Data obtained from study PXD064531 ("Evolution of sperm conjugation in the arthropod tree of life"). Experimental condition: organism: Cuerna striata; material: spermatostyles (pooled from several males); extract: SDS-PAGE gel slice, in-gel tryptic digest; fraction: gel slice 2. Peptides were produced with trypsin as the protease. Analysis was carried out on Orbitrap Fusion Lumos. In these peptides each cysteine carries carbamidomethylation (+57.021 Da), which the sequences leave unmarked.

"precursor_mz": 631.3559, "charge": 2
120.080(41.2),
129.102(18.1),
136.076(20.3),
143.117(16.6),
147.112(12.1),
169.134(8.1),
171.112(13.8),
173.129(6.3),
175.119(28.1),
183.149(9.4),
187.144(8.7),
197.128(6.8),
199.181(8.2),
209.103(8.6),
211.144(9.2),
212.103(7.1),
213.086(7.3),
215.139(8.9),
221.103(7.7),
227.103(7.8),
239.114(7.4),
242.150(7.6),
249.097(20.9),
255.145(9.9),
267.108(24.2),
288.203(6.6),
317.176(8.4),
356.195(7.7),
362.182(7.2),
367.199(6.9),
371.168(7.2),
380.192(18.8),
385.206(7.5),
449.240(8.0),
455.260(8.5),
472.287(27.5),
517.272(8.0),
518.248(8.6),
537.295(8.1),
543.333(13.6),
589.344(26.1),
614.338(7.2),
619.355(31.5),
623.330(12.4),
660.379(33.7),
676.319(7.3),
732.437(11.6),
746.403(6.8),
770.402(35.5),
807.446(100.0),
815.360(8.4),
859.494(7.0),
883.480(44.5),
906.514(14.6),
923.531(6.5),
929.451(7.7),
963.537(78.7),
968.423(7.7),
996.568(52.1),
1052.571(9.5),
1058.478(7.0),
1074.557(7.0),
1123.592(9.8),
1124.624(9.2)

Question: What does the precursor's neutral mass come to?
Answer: 1260.697 Da, found by subtracting 1.00728 from the m/z and multiplying the difference by 2.

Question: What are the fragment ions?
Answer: y1 +R 175.119 | y5 589.344 | y6 +A 660.379 | y7 +F 807.446 | y8 +V 906.514 | y9 +G 963.537 | b2 +GL 171.112 | b4 +QG 356.195 | b5 +V 455.260 | y2-NH3 255.145 | a2 143.117 | immonium F 120.080

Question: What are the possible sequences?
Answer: GLQGVFAGFIPR (99%)
Further peaks fit a co-eluting peptide: EHLIFFGMLR, 2+, precursor 631.84. Ions: b2 267.108 | y2 288.203 | b3 380.192 | y5 623.330 | y6 770.402 | y7 883.480 | y8 996.568